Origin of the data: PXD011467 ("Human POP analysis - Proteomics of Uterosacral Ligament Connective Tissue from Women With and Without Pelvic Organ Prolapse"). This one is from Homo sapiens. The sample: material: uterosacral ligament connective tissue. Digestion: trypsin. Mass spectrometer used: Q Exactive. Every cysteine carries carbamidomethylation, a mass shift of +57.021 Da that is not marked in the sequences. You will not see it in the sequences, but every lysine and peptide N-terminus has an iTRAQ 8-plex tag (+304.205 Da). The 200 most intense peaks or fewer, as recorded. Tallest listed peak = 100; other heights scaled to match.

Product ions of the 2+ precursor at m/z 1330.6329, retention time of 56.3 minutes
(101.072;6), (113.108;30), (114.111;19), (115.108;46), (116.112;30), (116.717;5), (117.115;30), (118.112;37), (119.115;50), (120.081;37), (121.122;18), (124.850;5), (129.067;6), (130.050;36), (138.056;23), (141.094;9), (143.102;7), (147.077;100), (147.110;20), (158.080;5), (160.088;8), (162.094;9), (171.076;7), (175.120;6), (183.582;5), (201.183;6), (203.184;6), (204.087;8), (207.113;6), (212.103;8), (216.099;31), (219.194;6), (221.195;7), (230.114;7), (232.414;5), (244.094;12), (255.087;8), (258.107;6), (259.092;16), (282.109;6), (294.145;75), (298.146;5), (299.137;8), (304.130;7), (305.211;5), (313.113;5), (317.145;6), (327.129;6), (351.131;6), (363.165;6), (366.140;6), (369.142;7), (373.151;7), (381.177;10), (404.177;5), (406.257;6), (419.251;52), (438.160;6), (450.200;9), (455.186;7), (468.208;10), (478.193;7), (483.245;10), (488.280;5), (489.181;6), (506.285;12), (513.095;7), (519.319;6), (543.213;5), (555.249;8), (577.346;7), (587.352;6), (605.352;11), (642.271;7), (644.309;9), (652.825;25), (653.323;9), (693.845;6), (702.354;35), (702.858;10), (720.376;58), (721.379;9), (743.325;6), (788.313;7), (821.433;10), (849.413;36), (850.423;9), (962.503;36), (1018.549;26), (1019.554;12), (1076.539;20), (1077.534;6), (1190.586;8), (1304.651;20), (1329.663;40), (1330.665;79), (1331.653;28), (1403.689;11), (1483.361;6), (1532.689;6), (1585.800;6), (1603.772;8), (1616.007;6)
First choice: NSVDELNNNVEAVSQTSSSSFQ 99%
Modifications: only the fixed ones | Calculated mass: 2659.2516 Da | Protein: Fibrinogen beta chain (FGB, P02675) | Taxon: Homo sapiens | Neutral mass: 2659.251 Da | Residues the ladder does not order: E11-A12, V13-Q15
Marked peaks:
tag reporter	113.108
tag reporter	114.111
tag reporter	115.108
tag reporter	116.112
tag reporter	117.115
tag reporter	118.112
tag reporter	119.115
tag reporter	121.122
y1-NH3	130.050
y1	147.077
QT-H2O internal	212.103
SQ internal	216.099
QT internal	230.114
y2	294.145
cleaved tag	305.211
SQT internal	317.145
y3-H2O	363.165
y3	381.177
SQTS internal	404.177
b1	419.251
y4-H2O	450.200
y4	468.208
b2-H2O	488.280
b2	506.285
y5	555.249
b3-H2O	587.352
b3	605.352
y6	642.271
b4	720.376
b4 M+1	721.379
y7	743.325
b5	849.413
b5 M+1	850.423
b6	962.503
b7	1076.539
b7 M+1	1077.534
b8	1190.586
b9	1304.651
b10	1403.689
b12-H2O	1585.800
b12	1603.772